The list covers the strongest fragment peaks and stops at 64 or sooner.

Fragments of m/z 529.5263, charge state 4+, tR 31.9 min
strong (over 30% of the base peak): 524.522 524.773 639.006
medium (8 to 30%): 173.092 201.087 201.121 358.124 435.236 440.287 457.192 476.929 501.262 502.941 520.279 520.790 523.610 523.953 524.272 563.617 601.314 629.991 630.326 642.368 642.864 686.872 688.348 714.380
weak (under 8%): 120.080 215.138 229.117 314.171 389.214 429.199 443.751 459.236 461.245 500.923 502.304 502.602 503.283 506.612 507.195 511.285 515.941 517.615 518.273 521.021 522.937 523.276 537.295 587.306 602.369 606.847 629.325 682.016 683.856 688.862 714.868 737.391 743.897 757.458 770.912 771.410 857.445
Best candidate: AELLTSGAKSPTGASDHFLGR, probable, 90%
Modifications: none
Elemental formula: C91H147N27O31
Calculated monoisotopic mass: 2114.0756 Da
Matched intensity: 27%
Precursor neutral mass: 2114.076 Da
Assignments: 500.923 y15 3+ | 563.617 y17 3+ | 601.314 y18 3+ | 639.006 y19 3+ | 682.016 y20 3+ | 201.087 b2 | 314.171 b3 | 173.092 a2 | 120.080 imm(F) | 501.262 y15 3+ 13C

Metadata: Sample details: run type: standard. Fragment ions were generated by HCD. These are synthetic peptides, not a digest.